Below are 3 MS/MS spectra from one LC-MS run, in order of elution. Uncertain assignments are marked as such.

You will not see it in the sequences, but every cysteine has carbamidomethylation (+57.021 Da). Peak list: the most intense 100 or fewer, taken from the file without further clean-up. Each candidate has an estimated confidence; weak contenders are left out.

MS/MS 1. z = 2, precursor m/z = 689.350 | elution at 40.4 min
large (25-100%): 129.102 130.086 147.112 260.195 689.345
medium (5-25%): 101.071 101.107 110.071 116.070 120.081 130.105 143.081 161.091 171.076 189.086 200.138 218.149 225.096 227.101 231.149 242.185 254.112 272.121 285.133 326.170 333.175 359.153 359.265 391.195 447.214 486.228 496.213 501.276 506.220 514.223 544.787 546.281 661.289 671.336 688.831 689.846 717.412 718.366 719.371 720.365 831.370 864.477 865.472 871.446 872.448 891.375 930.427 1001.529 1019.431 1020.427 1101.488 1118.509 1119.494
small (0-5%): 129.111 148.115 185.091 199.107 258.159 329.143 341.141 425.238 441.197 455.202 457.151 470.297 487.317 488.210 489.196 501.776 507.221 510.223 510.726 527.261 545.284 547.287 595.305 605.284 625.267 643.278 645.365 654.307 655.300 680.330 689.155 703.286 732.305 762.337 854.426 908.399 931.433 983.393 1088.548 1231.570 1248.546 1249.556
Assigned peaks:
147.112 y1 +K
260.195 y2 +I
359.265 y3 +V
487.317 y4 +Q
717.412 y6 +TE
661.289 b6
762.337 b7 +T
891.375 b8 +E
1019.431 b9 +Q
510.223 b9++
1118.509 b10 +V
1231.570 b11 +I
129.102 y1-H2O
130.086 y1-NH3
242.185 y2-H2O
470.297 y4-NH3
643.278 b6-H2O
1101.488 b10-NH3
689.345 p++
341.141 internal-TEQ-H2O
359.153 internal-TEQ
101.071 imm(Q)
101.107 imm(K)
110.071 imm(H)
130.105 y1-H2O iso1
148.115 y1 iso1
510.726 b9++ iso1
689.846 p++ iso1
1020.427 b9 iso1
Putative peptide: ATTSHYTEQVIK 99%
Chemical formula: C60H96N16O21
Specificity: one end was not made by the enzyme

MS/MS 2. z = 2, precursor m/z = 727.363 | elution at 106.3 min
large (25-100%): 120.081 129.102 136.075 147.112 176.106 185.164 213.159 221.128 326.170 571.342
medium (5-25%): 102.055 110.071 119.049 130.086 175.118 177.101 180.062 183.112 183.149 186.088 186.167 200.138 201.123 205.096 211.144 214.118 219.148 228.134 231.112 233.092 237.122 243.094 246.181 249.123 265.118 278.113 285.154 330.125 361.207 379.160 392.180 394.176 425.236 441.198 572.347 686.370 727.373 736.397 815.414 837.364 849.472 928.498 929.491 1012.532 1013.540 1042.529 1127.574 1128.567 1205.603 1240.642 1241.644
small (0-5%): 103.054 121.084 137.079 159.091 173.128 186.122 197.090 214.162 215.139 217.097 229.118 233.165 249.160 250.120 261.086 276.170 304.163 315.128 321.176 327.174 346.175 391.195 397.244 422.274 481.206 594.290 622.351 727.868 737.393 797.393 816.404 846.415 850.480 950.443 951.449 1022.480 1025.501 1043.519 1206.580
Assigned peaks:
147.112 y1 +K
321.176 y3 +SS
837.364 y7
950.443 y8 +L
205.096 b2 +GF
304.163 b3 +V
129.102 y1-H2O
130.086 y1-NH3
177.101 a2
276.170 a3
102.055 imm(E)
120.081 imm(F)
159.091 imm(W)
121.084 imm(F) iso1
951.449 y8 iso1
Putative peptide: GFVQALSNEWSSK via the M+1 peak 50%

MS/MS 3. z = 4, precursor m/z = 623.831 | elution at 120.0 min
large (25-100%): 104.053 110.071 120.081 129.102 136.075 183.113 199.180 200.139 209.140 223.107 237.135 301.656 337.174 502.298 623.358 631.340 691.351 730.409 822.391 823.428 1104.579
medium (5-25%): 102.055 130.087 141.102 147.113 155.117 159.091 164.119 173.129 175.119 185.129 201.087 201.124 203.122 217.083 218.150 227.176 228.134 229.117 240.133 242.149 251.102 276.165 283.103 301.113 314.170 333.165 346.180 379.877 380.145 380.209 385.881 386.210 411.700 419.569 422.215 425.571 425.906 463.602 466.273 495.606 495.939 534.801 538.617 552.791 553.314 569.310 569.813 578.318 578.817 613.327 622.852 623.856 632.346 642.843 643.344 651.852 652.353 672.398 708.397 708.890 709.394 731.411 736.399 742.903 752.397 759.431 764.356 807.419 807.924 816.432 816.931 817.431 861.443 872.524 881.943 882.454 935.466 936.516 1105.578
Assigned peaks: no ion series assigned
Putative peptide: unknown

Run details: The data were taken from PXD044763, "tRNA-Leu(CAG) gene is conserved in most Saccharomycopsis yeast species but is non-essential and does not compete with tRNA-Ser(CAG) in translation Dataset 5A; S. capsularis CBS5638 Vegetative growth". The sample comes from Saccharomycopsis capsularis. Experimental condition: strain: CBS5638; material: cells; time: 3 days (vegetative growth); medium: YPD agar. Enzyme: trypsin. Tandem mass spectra were obtained on Q Exactive by means of HCD fragmentation.